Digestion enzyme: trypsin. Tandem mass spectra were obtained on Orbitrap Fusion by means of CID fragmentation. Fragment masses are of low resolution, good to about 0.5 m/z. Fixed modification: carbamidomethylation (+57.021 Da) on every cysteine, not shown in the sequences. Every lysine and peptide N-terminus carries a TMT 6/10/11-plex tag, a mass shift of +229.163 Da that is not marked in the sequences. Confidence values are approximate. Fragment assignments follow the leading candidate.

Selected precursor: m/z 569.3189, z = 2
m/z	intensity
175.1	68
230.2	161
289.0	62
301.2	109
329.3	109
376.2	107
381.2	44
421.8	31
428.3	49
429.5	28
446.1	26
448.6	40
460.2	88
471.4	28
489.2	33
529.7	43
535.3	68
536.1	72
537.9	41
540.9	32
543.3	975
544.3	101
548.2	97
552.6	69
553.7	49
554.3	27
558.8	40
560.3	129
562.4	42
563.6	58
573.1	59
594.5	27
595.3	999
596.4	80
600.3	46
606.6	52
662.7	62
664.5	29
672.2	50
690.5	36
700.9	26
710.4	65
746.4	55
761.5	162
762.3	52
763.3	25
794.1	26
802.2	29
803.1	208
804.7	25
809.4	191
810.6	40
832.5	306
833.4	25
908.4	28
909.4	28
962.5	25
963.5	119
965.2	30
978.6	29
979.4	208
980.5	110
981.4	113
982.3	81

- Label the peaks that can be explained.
  175.1 y1, 595.3 y5, 710.4 y6, 809.4 y7, 329.3 b1, 428.3 b2, 543.3 b3, 690.5 b4, 761.5 b5, 832.5 b6, 963.5 b7, 301.2 a1, 560.3 prec-H2O++, 544.3 b3 isotope, 596.4 y5 isotope, 762.3 b5 isotope, 833.4 b6 isotope

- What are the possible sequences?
  1. VVDFAAMR	0.99

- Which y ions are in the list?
  y1, y5, y6 and y7.

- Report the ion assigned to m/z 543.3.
  m/z 543.3 is due to b3, that is, the first 3 residues (VVD), charge 1+.

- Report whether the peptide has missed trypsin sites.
  None present.

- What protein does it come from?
  Cytoplasmic aconitate hydratase (ACO1, P21399), residues 94 to 101.